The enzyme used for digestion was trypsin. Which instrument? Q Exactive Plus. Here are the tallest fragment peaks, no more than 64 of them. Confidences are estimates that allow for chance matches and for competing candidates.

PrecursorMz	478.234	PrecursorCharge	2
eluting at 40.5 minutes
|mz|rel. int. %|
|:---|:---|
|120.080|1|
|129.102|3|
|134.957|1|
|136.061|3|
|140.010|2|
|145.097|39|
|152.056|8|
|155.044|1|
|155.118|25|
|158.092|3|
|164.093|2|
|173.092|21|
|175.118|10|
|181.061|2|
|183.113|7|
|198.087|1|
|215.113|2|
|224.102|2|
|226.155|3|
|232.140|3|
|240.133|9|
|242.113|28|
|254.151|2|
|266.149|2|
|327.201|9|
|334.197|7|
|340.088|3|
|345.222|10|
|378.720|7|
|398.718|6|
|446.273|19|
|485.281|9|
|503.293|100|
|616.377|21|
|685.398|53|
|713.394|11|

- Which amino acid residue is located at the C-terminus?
  Arginine, written R.

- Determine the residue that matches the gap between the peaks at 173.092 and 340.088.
  Observed difference: 166.996. Matching residue: serine (S) with phosphorylation. Residue mass: 166.998.

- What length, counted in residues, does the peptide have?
  Residue count: 9.

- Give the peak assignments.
  175.12 (y1) | 232.14 (y2) | 345.22 (y3) | 446.27 (y4) | 503.29 (y5) | 616.38 (y6) | 173.09 (b2) | 340.09 (b3) | 158.09 (y1-17) | 215.11 (y2-17) | 485.28 (y5-18) | 685.40 (y7-98) | 378.72 (y8-98(2+)) | 242.11 (b3-98) | 145.10 (a2)

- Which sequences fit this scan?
  TAS[Phospho]IGTLGR - 0.99